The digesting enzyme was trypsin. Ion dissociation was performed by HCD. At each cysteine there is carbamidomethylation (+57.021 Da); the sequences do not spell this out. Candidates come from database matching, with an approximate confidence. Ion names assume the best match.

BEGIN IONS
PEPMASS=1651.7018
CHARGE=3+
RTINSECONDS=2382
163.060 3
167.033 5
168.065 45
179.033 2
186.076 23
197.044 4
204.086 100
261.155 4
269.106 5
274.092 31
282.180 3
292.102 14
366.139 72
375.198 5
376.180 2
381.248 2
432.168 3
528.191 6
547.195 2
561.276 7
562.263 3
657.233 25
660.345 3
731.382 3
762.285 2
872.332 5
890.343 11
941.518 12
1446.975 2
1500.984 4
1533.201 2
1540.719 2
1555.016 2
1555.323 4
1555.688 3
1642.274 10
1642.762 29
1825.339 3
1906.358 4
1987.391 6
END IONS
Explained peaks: none made
Interpretation: no reliable match
Measured neutral mass: 4952.084 Da